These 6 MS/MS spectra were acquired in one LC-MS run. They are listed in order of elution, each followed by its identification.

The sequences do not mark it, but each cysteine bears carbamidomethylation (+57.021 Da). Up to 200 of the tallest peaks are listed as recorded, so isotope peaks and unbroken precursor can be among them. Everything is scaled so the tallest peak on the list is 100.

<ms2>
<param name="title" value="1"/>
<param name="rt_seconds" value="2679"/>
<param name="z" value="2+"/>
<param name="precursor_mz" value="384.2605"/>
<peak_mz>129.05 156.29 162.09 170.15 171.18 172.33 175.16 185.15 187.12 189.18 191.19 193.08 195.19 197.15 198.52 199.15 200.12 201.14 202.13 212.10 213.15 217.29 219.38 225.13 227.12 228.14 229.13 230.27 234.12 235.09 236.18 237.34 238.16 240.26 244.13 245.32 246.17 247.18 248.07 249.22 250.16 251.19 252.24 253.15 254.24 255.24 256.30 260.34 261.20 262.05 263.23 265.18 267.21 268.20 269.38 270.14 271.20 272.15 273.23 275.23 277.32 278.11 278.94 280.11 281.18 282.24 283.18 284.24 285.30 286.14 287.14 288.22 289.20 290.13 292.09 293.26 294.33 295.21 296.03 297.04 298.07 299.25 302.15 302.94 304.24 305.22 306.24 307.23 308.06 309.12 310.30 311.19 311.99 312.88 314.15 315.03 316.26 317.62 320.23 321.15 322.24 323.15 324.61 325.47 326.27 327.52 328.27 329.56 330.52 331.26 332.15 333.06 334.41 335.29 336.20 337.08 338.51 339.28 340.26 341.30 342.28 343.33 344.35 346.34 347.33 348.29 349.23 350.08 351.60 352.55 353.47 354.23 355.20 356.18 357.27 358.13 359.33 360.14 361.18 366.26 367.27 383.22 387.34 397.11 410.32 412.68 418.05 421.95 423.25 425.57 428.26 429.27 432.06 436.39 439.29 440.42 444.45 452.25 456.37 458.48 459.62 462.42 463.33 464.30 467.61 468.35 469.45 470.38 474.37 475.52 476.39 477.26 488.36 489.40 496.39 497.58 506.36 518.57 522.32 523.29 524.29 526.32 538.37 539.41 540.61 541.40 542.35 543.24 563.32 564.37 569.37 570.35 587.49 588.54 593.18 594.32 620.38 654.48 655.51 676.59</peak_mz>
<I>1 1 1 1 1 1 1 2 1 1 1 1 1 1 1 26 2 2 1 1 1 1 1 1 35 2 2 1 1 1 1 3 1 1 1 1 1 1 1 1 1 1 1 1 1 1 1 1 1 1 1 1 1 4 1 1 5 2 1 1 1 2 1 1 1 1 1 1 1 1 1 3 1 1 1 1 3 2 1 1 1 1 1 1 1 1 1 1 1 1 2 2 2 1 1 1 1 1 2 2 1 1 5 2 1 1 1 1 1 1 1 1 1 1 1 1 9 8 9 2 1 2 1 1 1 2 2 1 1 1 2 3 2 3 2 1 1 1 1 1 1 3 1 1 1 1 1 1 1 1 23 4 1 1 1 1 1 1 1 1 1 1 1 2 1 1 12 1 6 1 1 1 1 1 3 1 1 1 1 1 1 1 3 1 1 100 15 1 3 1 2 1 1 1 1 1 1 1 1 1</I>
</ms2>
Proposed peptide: IIIGVPR
P(correct): 95%
Assignments:
272.15 → y2
428.26 → y4
541.40 → y5
271.20 → y5++
227.12 → b2
340.26 → b3
496.39 → b5
354.23 → y3-NH3
199.15 → a2
429.27 → y4 isotope
497.58 → b5 isotope
542.35 → y5 isotope

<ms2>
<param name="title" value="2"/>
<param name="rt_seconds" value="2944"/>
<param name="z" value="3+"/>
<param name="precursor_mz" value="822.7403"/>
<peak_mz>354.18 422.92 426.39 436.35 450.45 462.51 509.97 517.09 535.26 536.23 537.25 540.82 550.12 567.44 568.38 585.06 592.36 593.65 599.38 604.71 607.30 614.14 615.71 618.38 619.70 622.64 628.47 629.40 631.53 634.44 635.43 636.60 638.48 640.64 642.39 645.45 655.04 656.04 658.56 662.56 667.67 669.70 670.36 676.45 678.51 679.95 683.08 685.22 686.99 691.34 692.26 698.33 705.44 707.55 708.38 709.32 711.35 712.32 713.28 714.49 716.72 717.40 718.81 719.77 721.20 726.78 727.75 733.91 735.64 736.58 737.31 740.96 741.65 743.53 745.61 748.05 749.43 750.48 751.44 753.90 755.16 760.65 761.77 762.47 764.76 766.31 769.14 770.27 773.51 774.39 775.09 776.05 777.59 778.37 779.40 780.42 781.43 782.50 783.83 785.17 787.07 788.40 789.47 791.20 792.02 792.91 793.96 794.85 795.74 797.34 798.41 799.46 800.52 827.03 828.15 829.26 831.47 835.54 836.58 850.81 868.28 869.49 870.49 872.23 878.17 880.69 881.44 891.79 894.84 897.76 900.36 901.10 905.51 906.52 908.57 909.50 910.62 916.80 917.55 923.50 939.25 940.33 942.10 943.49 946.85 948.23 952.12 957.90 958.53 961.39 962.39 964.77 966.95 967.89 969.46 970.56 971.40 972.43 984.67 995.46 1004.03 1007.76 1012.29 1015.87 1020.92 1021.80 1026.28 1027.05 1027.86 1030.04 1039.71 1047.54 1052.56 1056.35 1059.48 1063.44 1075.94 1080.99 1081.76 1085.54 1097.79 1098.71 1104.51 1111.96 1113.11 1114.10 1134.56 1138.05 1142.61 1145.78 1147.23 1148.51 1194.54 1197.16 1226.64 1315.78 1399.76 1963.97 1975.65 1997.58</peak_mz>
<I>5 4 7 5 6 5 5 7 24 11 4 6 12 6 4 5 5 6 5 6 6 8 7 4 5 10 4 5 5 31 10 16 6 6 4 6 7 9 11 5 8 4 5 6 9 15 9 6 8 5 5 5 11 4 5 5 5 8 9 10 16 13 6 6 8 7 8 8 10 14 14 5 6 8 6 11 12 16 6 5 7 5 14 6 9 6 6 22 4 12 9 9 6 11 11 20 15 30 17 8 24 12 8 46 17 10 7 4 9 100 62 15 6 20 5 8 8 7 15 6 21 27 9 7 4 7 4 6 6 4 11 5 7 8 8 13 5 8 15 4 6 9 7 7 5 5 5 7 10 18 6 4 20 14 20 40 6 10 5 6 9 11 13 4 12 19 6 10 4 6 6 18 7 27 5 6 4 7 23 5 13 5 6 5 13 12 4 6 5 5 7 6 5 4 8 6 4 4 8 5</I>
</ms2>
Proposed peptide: ELLATGAVQHDYAQTAYVCTVR
P(correct): 90%
Assignments:
535.26 → y4
634.44 → y5
797.34 → y6
868.28 → y7
969.46 → y8
1020.92 → y18++
749.43 → b14++
966.95 → b18++
779.40 → y6-H2O
737.31 → b8-H2O
536.23 → y4 isotope
635.43 → y5 isotope
798.41 → y6 isotope

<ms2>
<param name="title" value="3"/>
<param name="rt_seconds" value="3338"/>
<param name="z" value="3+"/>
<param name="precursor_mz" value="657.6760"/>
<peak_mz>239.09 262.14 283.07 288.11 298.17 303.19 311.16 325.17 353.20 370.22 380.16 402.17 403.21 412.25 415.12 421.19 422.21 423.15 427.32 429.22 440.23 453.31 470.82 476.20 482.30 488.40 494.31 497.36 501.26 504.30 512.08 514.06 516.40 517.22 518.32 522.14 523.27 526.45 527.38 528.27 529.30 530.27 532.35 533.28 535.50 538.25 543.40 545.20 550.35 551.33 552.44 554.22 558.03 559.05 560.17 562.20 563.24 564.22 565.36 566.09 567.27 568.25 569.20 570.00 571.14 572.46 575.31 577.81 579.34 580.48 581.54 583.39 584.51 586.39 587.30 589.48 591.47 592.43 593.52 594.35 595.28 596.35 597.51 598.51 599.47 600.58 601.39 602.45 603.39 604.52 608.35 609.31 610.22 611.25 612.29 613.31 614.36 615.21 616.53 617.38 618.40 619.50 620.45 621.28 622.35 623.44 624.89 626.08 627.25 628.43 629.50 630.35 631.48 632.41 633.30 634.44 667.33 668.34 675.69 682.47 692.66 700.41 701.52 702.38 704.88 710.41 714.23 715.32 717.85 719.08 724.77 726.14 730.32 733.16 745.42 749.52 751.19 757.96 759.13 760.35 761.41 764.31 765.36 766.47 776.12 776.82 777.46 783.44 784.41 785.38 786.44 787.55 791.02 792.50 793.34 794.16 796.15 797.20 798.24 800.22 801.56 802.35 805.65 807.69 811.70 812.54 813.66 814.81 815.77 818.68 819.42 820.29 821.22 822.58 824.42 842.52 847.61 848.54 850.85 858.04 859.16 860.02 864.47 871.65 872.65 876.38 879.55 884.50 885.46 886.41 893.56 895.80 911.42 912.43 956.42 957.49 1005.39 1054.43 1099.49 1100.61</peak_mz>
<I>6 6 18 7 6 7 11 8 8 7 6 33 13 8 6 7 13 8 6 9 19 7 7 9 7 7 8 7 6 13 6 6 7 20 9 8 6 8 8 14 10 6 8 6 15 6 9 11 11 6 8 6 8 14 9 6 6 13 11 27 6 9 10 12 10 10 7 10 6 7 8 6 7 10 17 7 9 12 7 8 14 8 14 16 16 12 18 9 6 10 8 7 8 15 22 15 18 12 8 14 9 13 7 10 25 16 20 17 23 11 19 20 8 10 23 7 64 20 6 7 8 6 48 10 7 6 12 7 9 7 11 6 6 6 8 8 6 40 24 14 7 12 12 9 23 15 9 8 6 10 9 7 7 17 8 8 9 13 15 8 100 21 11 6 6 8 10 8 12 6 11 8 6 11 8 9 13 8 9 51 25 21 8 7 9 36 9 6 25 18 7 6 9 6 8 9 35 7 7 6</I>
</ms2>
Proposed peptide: QQISLDLREELEDVQR
P(correct): 99%
Assignments:
303.19 → y2
402.17 → y3
517.22 → y4
587.30 → y9++
701.52 → y11++
757.96 → y12++
801.56 → y13++
858.04 → y14++
370.22 → b3
798.24 → b7
785.38 → b13++
667.33 → b6-H2O
518.32 → y4 isotope
668.34 → b6-H2O isotope

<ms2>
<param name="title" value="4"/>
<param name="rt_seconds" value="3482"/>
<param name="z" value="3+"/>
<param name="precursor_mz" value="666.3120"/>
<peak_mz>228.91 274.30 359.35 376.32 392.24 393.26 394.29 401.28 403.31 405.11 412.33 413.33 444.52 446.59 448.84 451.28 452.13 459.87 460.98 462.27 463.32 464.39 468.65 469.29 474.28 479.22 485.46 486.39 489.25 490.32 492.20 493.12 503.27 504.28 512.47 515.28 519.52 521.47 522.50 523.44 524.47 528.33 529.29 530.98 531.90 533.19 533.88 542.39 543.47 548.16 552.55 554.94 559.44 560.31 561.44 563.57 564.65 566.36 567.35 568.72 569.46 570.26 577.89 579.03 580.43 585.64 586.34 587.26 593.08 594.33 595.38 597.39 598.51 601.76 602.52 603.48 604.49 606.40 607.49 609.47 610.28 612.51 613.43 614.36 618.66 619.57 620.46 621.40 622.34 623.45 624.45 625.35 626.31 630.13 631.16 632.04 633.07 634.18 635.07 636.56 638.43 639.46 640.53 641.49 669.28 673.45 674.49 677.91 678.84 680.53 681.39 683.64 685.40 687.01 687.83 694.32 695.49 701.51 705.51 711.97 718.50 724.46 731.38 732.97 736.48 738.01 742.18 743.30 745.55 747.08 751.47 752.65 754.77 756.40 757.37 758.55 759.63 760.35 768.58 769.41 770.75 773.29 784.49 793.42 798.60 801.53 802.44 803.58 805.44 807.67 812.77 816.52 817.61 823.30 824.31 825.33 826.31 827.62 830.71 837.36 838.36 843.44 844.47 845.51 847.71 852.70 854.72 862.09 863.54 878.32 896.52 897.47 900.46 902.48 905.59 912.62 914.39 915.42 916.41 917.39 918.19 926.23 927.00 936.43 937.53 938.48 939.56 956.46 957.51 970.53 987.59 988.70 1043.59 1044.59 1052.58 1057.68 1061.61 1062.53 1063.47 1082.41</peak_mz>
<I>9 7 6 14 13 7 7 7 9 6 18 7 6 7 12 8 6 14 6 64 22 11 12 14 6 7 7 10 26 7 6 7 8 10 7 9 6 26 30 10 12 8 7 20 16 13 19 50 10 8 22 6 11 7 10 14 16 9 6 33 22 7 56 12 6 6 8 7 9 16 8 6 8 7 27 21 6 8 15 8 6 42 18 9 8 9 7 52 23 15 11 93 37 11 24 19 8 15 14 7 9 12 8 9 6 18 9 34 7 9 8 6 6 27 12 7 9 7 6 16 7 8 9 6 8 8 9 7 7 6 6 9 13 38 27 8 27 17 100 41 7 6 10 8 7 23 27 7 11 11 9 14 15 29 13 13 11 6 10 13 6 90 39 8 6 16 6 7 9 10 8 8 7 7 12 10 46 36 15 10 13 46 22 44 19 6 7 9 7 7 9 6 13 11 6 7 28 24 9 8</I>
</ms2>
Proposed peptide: EAHADGGNALFASMYPAFK
P(correct): 99%
Assignments:
462.27 → y4
625.35 → y5
756.40 → y6
843.44 → y7
914.39 → y8
1061.61 → y9
680.53 → y12++
823.30 → b9
412.33 → b9++
936.43 → b10
542.39 → b11++
577.89 → b12++
621.40 → b13++
687.01 → b14++
768.58 → b15++
926.23 → b18++
897.47 → y8-NH3
612.51 → b13-H2O++
677.91 → b14-H2O++
463.32 → y4 isotope
626.31 → y5 isotope
824.31 → b9 isotope
844.47 → y7 isotope
937.53 → b10 isotope

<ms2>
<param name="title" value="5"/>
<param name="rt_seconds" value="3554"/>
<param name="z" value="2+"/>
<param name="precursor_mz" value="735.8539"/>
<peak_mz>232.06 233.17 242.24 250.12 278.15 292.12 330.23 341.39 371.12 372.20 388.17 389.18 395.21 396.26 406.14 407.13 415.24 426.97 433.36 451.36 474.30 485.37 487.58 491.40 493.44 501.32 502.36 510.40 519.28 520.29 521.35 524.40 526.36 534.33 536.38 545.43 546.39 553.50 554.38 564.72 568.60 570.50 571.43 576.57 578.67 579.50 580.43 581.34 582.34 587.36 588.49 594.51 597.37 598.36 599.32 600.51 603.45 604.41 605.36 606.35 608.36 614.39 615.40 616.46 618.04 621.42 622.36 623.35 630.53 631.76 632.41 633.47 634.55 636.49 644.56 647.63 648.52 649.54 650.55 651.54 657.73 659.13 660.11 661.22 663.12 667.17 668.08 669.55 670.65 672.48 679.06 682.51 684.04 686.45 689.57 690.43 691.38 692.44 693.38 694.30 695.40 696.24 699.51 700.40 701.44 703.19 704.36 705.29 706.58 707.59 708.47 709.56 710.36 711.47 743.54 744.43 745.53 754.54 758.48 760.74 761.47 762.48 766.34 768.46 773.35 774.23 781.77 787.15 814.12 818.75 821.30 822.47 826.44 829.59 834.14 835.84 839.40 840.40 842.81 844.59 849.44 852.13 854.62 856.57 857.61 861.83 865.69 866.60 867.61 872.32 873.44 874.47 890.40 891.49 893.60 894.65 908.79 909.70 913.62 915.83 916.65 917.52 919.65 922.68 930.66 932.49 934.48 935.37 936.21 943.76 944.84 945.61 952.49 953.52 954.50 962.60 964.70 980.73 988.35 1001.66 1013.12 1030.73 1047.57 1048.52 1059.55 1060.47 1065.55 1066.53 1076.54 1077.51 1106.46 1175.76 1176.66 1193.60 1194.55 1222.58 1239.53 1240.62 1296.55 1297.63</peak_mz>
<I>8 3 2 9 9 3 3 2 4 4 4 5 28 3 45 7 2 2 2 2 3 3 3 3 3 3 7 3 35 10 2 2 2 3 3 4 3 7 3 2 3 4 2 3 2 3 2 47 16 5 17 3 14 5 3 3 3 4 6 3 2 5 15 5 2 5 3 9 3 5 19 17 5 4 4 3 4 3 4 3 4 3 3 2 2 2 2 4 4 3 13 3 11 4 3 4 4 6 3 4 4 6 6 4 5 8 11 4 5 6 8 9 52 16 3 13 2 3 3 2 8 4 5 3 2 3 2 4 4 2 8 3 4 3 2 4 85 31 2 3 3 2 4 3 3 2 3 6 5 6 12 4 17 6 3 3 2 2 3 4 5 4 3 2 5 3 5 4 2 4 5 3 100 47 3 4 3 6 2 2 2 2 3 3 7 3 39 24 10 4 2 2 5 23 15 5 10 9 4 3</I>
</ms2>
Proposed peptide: NYQILEEWYGR
P(correct): 99%
Assignments:
395.21 → y3
581.34 → y4
710.36 → y5
839.40 → y6
952.49 → y7
1065.55 → y8
1193.60 → y9
597.37 → y9++
679.06 → y10++
278.15 → b2
406.14 → b3
519.28 → b4
632.41 → b5
761.47 → b6
890.40 → b7
1076.54 → b8
1239.53 → b9
934.48 → y7-H2O
1047.57 → y8-H2O
588.49 → y9-H2O++
388.17 → b3-H2O
389.18 → b3-NH3
501.32 → b4-H2O
614.39 → b5-H2O
615.40 → b5-NH3
744.43 → b6-NH3
873.44 → b7-NH3
1059.55 → b8-NH3
1222.58 → b9-NH3
250.12 → a2
396.26 → y3 isotope
407.13 → b3 isotope
520.29 → b4 isotope
582.34 → y4 isotope
616.46 → b5-NH3 isotope
711.47 → y5 isotope
745.53 → b6-NH3 isotope
762.48 → b6 isotope
840.40 → y6 isotope
874.47 → b7-NH3 isotope
891.49 → b7 isotope
953.52 → y7 isotope
1060.47 → b8-NH3 isotope
1066.53 → y8 isotope
1077.51 → b8 isotope
1194.55 → y9 isotope
1240.62 → b9 isotope

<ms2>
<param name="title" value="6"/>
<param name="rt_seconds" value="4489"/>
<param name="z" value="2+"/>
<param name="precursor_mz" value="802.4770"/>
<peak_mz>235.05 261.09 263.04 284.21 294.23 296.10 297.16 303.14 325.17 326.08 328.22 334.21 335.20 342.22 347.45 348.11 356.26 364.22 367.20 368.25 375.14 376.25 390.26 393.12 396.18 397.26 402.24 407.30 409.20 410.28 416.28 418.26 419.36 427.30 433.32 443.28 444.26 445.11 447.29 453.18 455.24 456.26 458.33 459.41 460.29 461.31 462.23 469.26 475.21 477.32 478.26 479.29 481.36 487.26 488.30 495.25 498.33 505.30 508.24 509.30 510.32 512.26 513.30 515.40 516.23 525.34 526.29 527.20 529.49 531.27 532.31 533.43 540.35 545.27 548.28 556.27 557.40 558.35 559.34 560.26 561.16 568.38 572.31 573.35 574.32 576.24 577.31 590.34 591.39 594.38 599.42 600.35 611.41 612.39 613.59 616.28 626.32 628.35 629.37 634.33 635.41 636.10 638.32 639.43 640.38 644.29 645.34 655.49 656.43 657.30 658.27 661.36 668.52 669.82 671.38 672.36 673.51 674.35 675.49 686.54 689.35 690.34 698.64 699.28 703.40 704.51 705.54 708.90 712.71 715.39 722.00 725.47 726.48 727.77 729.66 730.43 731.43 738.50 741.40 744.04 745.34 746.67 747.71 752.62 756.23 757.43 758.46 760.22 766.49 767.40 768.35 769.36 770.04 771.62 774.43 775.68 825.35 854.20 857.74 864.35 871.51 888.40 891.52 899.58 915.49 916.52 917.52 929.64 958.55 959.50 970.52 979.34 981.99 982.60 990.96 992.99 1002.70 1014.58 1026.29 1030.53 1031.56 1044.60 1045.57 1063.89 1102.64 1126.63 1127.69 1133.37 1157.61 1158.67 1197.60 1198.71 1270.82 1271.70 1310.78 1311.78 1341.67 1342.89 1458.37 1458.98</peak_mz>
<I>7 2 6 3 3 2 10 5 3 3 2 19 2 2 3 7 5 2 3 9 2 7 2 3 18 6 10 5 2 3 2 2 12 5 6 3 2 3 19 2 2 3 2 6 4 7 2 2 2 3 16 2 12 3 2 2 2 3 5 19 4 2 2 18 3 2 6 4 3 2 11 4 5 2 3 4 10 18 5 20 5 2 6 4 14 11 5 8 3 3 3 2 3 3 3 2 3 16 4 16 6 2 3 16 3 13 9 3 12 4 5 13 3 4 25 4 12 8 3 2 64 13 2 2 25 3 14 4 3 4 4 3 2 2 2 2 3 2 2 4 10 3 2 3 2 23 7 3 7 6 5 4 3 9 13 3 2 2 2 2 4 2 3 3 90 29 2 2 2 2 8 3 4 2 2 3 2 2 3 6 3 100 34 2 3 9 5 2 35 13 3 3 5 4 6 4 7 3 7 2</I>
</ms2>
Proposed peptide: VYALLELPAGVALFK
P(correct): 95%
Assignments:
294.23 → y2
407.30 → y3
478.26 → y4
634.33 → y6
705.54 → y7
402.24 → y8++
915.49 → y9
1044.60 → y10
1157.61 → y11
1270.82 → y12
263.04 → b2
334.21 → b3
447.29 → b4
560.26 → b5
689.35 → b6
899.58 → b8
970.52 → b9
1126.63 → b11
1197.60 → b12
1310.78 → b13
671.38 → b6-H2O
532.31 → a5
661.36 → a6
774.43 → a7
479.29 → y4 isotope
561.16 → b5 isotope
635.41 → y6 isotope
672.36 → b6-H2O isotope
690.34 → b6 isotope
916.52 → y9 isotope
1045.57 → y10 isotope
1127.69 → b11 isotope
1158.67 → y11 isotope
1198.71 → b12 isotope
1271.70 → y12 isotope
1311.78 → b13 isotope

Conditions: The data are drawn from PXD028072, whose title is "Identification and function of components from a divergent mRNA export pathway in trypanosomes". The origin of the sample is Trypanosoma cruzi Dm28c. Digestion enzyme: trypsin. The instrument was LTQ Orbitrap XL ETD. Fragments were measured at unit resolution, so match them within 0.5 m/z.